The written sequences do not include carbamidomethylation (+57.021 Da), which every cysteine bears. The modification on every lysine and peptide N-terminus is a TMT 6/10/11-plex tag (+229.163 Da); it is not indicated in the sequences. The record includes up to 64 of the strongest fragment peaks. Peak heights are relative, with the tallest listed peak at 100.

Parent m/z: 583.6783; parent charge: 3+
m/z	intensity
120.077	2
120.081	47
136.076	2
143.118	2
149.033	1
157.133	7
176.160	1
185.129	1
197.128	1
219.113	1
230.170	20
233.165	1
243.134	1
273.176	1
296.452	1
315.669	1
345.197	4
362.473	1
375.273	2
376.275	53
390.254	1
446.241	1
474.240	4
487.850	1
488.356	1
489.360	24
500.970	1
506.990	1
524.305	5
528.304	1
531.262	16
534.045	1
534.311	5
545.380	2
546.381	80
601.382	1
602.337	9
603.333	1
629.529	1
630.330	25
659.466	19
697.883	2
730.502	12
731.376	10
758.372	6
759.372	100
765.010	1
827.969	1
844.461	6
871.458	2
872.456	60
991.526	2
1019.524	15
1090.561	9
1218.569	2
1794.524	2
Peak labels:
759.37 → b5
546.38 → y3
872.46 → b6
376.28 → y1
120.08 → imm(F)
630.33 → b4
489.36 → y2
230.17 → whole tag
659.47 → y4
531.26 → b3
1019.52 → b7
730.50 → y5
731.38 → a5
602.34 → a4
1090.56 → b8
157.13 → internal-AI-CO
844.46 → a6
474.24 → b2
345.20 → b1
991.53 → a7
185.13 → internal-AI
446.24 → a2
243.13 → internal-EL
219.11 → internal-FA
Suggested sequence: DEGVELFAIGIK (near certain, 99%)
Mods: only the fixed ones
Cleavages seen: 11 of 11
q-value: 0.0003
Source protein: Collagen alpha-1(XII) chain (COL12A1, Q99715)
Protein's organism: Homo sapiens
Neutral mass: 1748.013 Da

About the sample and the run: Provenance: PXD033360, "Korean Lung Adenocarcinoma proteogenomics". The origin of the sample is Homo sapiens. The sample: material: lung tissue; clinical group: never-smoker lung adenocarcinoma without EGFR or ALK alteration; extract: tryptic peptides, high-pH reversed-phase fraction, global proteome; fraction: 12. Protease used: trypsin. Setup: Q Exactive, HCD.